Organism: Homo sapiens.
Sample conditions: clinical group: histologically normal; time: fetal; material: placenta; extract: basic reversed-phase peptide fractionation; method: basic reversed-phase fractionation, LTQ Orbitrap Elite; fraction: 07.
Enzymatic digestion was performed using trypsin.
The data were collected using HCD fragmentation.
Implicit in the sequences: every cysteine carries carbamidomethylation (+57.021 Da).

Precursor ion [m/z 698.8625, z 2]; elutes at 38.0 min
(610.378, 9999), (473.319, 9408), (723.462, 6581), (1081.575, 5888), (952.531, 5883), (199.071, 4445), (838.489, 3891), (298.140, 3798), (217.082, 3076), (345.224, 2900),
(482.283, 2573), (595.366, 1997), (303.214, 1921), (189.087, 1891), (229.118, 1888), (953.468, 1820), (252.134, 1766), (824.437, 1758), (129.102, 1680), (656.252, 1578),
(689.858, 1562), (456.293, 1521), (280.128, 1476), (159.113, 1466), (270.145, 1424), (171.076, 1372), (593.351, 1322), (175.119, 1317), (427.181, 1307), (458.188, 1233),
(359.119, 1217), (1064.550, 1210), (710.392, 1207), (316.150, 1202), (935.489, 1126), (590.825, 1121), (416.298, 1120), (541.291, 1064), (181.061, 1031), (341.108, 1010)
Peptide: Q(deam)SVENDIHGLRK (99%)
Mods: deamidation on Q1
Formula: C58H97N19O21
Precursor error: -0.1 ppm
Share of listed intensity explained: 77%
Organism: Homo sapiens
Order not fixed by the main ion series: Q1-S2, R11-K12
Assigned peaks:
- y_2+, 303.214
- y_3+, 416.298
- y_4+, 473.319
- y_5+, 610.378
- y_6+, 723.462
- y_7+, 838.489
- y_8+, 952.531
- y_9+, 1081.575
- y_9++, 541.291
- y_10++, 590.825
- b_2+, 217.082
- b_3+, 316.150
- y_1-H2O+, 129.102
- y_4-NH3+, 456.293
- y_5-NH3+, 593.351
- y_9-NH3+, 1064.550
- b_2-H2O+, 199.071
- b_3-H2O+, 298.140
- b_4-H2O+, 427.181
- b_6-H2O+, 656.252
- a_2+, 189.087
- parent-H2O++, 689.858
- internal-VE, 229.118
- internal-END-H2O, 341.108
- internal-END, 359.119
- internal-VEND, 458.188